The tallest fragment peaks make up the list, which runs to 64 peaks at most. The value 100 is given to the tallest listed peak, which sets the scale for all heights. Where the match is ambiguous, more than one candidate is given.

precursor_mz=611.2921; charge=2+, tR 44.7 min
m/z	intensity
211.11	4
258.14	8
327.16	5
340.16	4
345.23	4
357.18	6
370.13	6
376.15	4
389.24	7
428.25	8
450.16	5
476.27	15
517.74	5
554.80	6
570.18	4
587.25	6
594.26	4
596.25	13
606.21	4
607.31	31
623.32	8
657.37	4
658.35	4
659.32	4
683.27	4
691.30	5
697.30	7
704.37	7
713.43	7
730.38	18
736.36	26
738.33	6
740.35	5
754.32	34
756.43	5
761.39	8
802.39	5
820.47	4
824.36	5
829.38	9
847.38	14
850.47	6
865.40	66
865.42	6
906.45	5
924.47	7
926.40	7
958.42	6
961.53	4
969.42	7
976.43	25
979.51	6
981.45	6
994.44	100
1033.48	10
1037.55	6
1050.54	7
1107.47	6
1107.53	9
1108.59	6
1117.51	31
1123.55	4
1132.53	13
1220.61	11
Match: NLEEEMSLEK
Match confidence: high
Modified residues: none; Formula: C50H84N12O21S; Matched intensity: 46%; Cleavages seen: 7 of 9; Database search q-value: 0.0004; Taxon: Homo sapiens; Observed mass: 1220.570 Da
Matched peaks: [(994.44, "y8"), (865.40, "y7"), (607.31, "y5"), (736.36, "y6"), (976.43, "y8-H2O"), (476.27, "y4"), (847.38, "y7-H2O"), (1107.53, "y9"), (258.14, "y2-H2O"), (389.24, "y3"), (357.18, "b3"), (211.11, "b2-NH3"), (340.16, "b3-NH3")]

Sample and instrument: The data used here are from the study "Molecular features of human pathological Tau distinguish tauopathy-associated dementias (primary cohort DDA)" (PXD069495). Origin (species): Homo sapiens. Enzymatic digestion was performed using trypsin. Instrument = timsTOF Pro.